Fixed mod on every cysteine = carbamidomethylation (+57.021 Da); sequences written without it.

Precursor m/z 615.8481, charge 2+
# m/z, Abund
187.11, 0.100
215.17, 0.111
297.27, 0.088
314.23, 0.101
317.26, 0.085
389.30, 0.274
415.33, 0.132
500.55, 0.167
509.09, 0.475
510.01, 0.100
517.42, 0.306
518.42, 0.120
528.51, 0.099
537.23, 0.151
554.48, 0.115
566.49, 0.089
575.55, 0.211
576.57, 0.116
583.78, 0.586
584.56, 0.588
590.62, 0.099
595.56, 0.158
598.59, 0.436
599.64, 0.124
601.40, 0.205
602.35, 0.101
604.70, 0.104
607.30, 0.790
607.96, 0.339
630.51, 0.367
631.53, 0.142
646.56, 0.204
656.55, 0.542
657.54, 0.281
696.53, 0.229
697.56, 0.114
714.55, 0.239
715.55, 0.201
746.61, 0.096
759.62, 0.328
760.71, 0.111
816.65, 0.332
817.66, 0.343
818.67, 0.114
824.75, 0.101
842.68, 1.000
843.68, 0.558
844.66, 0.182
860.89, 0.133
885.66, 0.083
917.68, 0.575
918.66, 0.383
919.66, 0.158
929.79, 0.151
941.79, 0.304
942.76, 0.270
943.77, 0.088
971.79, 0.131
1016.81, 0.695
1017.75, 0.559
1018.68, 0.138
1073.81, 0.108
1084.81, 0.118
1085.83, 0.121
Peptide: TIVTWLQQNK, 99%
Modifications: none
Monoisotopic mass: 1229.6768 Da
Precursor mass error: +3.9 ppm
Explained intensity: 50%
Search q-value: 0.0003
Labelled peaks:
842.68: b7
607.30: p-H2O(2+)
1016.81: y8
917.68: y7
1017.75: y8 isotope
843.68: b7 isotope
509.09: y8(2+)
918.66: y7 isotope
630.51: y5
816.65: y6
517.42: y4
389.30: y3
714.55: b6
696.53: b6-H2O
601.40: b5
631.53: y5 isotope
415.33: b4
518.42: y4 isotope
1084.81: b9
697.56: b6-H2O isotope
215.17: b2
602.35: b5 isotope
314.23: b3

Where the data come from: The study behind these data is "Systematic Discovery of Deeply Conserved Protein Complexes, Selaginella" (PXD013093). Organism(s): Selaginella moellendorffii. Conditions of this sample: run type: fraction series; material: green tissue; extract: native protein extract, size exclusion chromatography; fraction: SEC fraction 30. Enzymatic digestion was performed using trypsin. Data acquired on Orbitrap Fusion Lumos. Fragment m/z values are accurate only to about 0.5.